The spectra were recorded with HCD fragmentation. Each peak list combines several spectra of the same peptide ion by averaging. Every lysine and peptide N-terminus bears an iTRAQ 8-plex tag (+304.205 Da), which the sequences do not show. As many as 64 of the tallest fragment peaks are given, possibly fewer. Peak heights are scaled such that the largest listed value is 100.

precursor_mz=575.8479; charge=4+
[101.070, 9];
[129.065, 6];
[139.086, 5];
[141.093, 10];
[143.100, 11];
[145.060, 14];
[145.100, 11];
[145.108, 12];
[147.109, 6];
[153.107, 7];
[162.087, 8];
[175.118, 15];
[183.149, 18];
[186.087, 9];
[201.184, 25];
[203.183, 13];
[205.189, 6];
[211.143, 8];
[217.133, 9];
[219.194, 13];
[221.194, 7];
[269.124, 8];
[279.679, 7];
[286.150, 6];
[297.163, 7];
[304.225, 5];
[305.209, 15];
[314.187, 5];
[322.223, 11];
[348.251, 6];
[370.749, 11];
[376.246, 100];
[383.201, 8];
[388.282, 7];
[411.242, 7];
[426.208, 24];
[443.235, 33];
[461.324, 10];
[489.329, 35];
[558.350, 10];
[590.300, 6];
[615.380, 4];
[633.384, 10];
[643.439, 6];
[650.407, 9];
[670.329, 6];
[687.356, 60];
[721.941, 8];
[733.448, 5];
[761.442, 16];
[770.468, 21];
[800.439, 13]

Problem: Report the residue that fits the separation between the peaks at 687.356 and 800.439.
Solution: Taking the difference yields 113.083, in agreement with leucine or isoleucine (L/I), residue mass 113.084.

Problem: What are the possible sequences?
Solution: ALSGQPPLKLPFPGNR
Reliability: confident

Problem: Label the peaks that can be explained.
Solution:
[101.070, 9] [Imm-Q];
[129.065, 6] [?];
[139.086, 5] [?];
[141.093, 10] [?];
[143.100, 11] [?];
[145.060, 14] [int SG];
[145.100, 11] [?];
[145.108, 12] [?];
[147.109, 6] [?];
[153.107, 7] [?];
[162.087, 8] [?];
[175.118, 15] [y1];
[183.149, 18] [int PL-CO];
[186.087, 9] [int GQ];
[201.184, 25] [?];
[203.183, 13] [?];
[205.189, 6] [?];
[211.143, 8] [int PL];
[217.133, 9] [?];
[219.194, 13] [?];
[221.194, 7] [?];
[269.124, 8] [int PGN];
[279.679, 7] [?];
[286.150, 6] [?];
[297.163, 7] [?];
[304.225, 5] [?];
[305.209, 15] [whole tag];
[314.187, 5] [?];
[322.223, 11] [?];
[348.251, 6] [a1];
[370.749, 11] [?];
[376.246, 100] [b1];
[383.201, 8] [?];
[388.282, 7] [?];
[411.242, 7] [?];
[426.208, 24] [y4-NH3];
[443.235, 33] [y4];
[461.324, 10] [?];
[489.329, 35] [b2];
[558.350, 10] [b3-H2O];
[590.300, 6] [y5];
[615.380, 4] [b4-H2O];
[633.384, 10] [b4];
[643.439, 6] [int PLK];
[650.407, 9] [?];
[670.329, 6] [y6-NH3];
[687.356, 60] [y6];
[721.941, 8] [y10++];
[733.448, 5] [a5];
[761.442, 16] [b5];
[770.468, 21] [y11++];
[800.439, 13] [y7]

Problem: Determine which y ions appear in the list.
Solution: y1, y4, y5, y6, y7, y10 and y11.